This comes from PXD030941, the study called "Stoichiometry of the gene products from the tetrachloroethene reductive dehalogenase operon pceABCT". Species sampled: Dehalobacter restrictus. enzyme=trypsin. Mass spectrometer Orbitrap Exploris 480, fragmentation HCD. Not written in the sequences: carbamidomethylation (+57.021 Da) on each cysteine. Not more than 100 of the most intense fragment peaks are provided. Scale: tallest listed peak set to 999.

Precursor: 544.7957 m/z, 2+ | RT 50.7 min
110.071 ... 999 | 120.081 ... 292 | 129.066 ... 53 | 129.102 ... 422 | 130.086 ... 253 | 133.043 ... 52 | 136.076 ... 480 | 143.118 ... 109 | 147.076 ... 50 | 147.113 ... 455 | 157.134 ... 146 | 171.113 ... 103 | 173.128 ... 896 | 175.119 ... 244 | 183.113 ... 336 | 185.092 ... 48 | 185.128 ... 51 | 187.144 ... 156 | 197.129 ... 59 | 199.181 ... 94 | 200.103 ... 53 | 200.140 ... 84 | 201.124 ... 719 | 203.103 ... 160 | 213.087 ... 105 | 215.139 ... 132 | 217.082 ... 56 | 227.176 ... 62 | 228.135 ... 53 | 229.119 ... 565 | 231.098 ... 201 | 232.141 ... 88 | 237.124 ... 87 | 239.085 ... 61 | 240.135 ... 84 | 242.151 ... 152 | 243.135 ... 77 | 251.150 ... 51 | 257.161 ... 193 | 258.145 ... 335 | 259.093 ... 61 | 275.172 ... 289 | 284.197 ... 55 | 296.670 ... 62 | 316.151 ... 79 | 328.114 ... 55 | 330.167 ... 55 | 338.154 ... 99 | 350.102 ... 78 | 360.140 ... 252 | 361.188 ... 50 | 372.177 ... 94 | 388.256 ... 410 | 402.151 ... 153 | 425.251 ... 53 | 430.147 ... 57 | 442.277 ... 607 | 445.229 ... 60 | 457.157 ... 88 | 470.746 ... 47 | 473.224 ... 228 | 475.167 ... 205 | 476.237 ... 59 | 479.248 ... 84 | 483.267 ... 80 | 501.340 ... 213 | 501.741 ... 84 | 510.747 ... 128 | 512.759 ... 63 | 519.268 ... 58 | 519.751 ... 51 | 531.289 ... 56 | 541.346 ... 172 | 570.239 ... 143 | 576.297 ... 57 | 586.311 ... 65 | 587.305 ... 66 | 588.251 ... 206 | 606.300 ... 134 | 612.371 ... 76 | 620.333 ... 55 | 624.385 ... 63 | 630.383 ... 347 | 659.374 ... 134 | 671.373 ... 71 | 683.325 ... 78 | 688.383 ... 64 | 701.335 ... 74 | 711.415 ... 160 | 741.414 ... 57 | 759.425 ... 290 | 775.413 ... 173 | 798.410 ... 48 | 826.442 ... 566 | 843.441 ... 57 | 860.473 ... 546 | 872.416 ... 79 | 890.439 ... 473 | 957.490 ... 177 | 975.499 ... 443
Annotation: 147.113 y1 | 275.172 y2 | 388.256 y3 | 501.340 y4 | 630.383 y5 | 759.425 y6 | 860.473 y7 | 975.499 y8 | 229.119 b2 | 330.167 b3 | 588.251 b5 | 701.335 b6 | 129.102 y1-H2O | 130.086 y1-NH3 | 257.161 y2-H2O | 258.145 y2-NH3 | 612.371 y5-H2O | 741.414 y6-H2O | 843.441 y7-NH3 | 957.490 y8-H2O | 479.248 y8-H2O++ | 570.239 b5-H2O | 683.325 b6-H2O | 201.124 a2 | 360.140 TEE internal | 372.177 EEI internal | 473.224 TEEI internal | 475.167 DTEE internal
Call: LDTEEIIQK
ID confidence: 0.99
Molecular formula: C47H81N11O18 | Calculated mass: 1087.5761 Da | Error: +0.7 ppm | Share of listed intensity explained: 42% | Cleavages seen: 8 of 8 | Protein: Acetate kinase (ackA, A0A857DHN5) | Location: 391-399 | Precursor neutral mass: 1087.577 Da | Termini: one end was not made by the enzyme